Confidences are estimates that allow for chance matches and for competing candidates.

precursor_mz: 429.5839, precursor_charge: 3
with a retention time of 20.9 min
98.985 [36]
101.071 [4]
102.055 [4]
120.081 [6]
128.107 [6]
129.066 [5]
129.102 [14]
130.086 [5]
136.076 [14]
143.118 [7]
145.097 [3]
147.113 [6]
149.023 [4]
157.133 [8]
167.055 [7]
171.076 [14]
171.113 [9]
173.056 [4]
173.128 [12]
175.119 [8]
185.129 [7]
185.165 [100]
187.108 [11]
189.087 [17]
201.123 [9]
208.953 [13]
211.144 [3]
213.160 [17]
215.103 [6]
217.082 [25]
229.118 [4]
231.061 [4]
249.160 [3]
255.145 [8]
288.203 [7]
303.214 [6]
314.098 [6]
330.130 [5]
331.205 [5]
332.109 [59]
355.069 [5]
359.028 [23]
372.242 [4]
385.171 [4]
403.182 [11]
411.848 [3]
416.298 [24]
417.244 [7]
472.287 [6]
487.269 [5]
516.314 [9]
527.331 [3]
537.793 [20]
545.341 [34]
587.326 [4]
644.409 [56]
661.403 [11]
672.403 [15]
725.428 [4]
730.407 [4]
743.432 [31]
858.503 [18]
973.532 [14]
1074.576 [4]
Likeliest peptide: LVTDDVVEIRK
Assignment confidence: secure
Elemental formula: C56H99N15O19
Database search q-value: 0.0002
Source protein: HPr kinase/phosphorylase (hprK, C7G5E5)
Position in protein: 174-184
Taxon: Roseburia intestinalis
Observed mass: 1285.730 Da
Marked peaks:
185.165,a2
332.109,int TDD
644.409,y5
545.341,y4
416.298,y3
537.793,y9++
858.503,y7
213.160,b2
973.532,y8
129.102,y1-H2O
314.098,int TDD-H2O
147.113,y1
303.214,y2
330.130,int DDV
130.086,y1-NH3
487.269,y8++
102.055,Imm-E
587.326,y10++
372.242,y6++
1074.576,y9
527.331,y4-H2O

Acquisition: Species sampled: Roseburia intestinalis L1-82. Sample conditions: strain: L1-82; genome: PRJNA30005; medium: YCFA with 0.5% acetylated galactoglucomannan; time: mid-exponential phase. Protein digestion was performed with trypsin. MS2 spectra: HCD, acquired on Q Exactive.